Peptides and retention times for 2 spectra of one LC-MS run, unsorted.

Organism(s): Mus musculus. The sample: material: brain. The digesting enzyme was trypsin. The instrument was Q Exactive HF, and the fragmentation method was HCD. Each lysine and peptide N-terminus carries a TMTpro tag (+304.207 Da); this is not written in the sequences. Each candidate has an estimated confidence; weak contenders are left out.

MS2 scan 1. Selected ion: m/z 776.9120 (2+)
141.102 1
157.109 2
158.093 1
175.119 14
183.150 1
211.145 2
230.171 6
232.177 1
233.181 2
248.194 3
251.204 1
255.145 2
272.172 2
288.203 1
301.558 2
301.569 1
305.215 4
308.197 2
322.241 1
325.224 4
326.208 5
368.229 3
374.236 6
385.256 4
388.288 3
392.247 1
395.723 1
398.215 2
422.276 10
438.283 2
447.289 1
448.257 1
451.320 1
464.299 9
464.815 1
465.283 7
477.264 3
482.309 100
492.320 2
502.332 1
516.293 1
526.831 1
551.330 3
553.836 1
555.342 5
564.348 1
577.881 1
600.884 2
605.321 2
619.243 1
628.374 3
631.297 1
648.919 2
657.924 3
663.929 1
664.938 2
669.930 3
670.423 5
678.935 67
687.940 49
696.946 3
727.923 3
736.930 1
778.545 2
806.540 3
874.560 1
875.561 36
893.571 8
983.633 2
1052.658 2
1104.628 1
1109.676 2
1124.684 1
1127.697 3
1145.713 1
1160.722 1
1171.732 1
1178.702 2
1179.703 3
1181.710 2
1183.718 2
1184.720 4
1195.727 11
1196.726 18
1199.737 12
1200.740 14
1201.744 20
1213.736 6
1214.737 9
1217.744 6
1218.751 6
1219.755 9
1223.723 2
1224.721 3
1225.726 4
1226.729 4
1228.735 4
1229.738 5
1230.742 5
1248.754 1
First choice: S(+79.97)KS(+79.97)PPLR, confident, 99%
Assignments: 175.119: y1, 288.203: y2, 385.256: y3, 482.309: y4, 157.109: y1-H2O, 158.093: y1-NH3, 368.229: y3-NH3, 464.299: y4-H2O, 465.283: y4-NH3, 551.330: y5-H3PO4, 631.297: y5-H2O, 983.633: y6-H3PO4, 492.320: y6-H3PO4 2+, 806.540: b2-H3PO4, 727.923: p-H3PO4 2+, 308.197: int. PPL, 305.215: whole tag
RT (min): 35.4

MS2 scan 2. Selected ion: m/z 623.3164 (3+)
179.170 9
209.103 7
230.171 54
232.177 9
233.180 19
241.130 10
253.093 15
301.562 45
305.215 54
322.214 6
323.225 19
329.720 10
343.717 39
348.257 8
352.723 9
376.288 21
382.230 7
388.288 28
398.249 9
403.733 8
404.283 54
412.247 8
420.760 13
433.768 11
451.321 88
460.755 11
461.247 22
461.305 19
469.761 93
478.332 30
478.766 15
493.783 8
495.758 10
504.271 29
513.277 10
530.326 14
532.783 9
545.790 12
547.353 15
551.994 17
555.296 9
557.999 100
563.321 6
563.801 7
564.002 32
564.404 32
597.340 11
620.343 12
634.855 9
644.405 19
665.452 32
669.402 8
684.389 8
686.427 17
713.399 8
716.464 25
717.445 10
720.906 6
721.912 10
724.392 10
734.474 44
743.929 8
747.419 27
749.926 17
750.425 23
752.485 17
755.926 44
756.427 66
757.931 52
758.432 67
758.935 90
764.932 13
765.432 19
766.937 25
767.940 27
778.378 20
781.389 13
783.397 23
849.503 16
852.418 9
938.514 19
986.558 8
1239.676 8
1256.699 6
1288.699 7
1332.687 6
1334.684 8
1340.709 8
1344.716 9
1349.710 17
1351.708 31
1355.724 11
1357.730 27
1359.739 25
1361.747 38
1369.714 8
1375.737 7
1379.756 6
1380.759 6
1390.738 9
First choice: VGS(+79.97)RHDS(+79.97)TLK, fairly confident, 85%; alternatively VGS(+79.97)RHDST(+79.97)LK, doubtful, 15%
Localization is not certain.
Assignments under the best match: 451.321: y1, 564.404: y2, 665.452: y3, 404.283: b1, 461.305: b2, 734.474: y4-H3PO4, 849.503: y5-H3PO4, 986.558: y6-H3PO4, 493.783: y6-H3PO4 2+, 530.326: b3-H3PO4, 686.427: b4-H3PO4, 343.717: b4-H3PO4 2+, 412.247: b5-H3PO4 2+, 938.514: b6-H3PO4, 469.761: b6-H3PO4 2+, 376.288: a1, 305.215: whole tag
RT (min): 26.8